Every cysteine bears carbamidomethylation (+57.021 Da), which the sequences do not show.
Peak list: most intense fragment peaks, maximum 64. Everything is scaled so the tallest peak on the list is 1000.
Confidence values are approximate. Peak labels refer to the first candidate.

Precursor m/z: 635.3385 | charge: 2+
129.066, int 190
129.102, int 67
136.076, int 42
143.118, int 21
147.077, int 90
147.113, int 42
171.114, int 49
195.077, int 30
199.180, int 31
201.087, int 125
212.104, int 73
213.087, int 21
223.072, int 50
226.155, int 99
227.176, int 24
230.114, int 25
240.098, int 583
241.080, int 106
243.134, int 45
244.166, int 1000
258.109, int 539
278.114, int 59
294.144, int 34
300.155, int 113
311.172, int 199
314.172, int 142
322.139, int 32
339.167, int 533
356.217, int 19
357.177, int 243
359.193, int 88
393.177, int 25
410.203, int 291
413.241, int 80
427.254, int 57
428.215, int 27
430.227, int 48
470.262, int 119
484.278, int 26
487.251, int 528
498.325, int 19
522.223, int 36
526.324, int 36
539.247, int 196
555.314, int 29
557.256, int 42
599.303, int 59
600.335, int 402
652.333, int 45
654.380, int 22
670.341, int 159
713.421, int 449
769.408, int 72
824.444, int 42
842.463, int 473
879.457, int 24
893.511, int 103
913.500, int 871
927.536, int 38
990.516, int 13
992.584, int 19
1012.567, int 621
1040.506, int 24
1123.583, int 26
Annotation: 147.113 y1+; 244.166 y2+; 359.193 y3+; 430.227 y4+; 487.251 y5+; 600.335 y6+; 713.421 y7+; 842.463 y8+; 913.500 y9+; 1012.567 y10+; 258.109 b2+; 357.177 b3+; 428.215 b4+; 557.256 b5+; 670.341 b6+; 129.102 y1-H2O+; 226.155 y2-H2O+; 824.444 y8-H2O+; 240.098 b2-H2O+; 241.080 b2-NH3+; 339.167 b3-H2O+; 410.203 b4-H2O+; 539.247 b5-H2O+; 652.333 b6-H2O+; 230.114 a2+; 129.066 int. GA; 143.118 int. VA-CO; 171.114 int. VA; 199.180 int. LI-CO; 201.087 int. AE; 213.087 int. DP; 227.176 int. LI; 243.134 int. EL; 300.155 int. VAE; 314.172 int. AEL; 356.217 int. ELI; 413.241 int. VAEL; 427.254 int. AELI
Candidate peptides:
1) EQVAELIGADPK (0.99)
Modified residues: none; Error: +1.0 ppm; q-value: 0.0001; Protein's organism: Trichoplusia ni

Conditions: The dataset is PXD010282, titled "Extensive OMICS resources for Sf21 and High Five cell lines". The study's record names Spodoptera frugiperda and Trichoplusia ni. Experimental condition: strain: High Five; material: cells; extract: tryptic peptides, high pH reversed-phase prefractionated; method: MaxQuant Andromeda peak list, HCD FTMS. Enzyme: trypsin. Charge deconvolution was applied to those fragments whose charge was readable.